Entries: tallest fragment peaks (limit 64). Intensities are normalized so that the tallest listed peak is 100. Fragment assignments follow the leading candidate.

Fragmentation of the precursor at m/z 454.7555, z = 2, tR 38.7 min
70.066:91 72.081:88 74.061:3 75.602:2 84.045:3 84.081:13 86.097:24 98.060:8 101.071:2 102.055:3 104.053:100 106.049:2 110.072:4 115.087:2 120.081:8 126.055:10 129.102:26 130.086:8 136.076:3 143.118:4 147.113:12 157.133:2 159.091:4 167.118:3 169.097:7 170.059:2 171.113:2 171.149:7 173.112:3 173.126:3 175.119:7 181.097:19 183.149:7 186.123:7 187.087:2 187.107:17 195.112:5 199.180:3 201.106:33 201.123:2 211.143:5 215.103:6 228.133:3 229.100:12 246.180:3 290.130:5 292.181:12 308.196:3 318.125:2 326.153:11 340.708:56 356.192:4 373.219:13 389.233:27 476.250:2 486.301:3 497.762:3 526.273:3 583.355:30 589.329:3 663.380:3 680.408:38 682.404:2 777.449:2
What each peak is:
imm. P: 70.07
imm. T: 74.06
imm. L/I: 86.10
imm. M: 104.05
PP-CO internal: 167.12
y(1): 175.12
PL-CO internal: 183.15
PP internal: 195.11
a(2): 201.11
PL internal: 211.14
b(2): 229.10
y(5)++: 292.18
PPL internal: 308.20
b(3): 326.15
y(6)++: 340.71
y(3)-NH3: 356.19
y(3): 373.22
y(7)++: 389.23
y(4): 486.30
y(5): 583.36
y(6)-NH3: 663.38
y(6): 680.41
Plausible peptides: {"MPPPLPTR": "99%"}
Modifications: none; Molecular formula: C41H69N11O10S; Theoretical neutral mass: 907.4950 Da; Precursor mass error: +1.6 ppm; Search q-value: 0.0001; From protein: Glial fibrillary acidic protein (GFAP, P14136); Taxon: Homo sapiens; Neutral mass: 907.496 Da

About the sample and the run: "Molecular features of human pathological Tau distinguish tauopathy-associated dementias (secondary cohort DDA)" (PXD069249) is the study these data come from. Sampled organism(s): Homo sapiens. Sample conditions: material: brain tissue, Brodmann area 39; extract: sarkosyl-insoluble fraction; clinical group: progressive supranuclear palsy. Proteins were digested with trypsin. Instrument and fragmentation method: Q Exactive HF, HCD.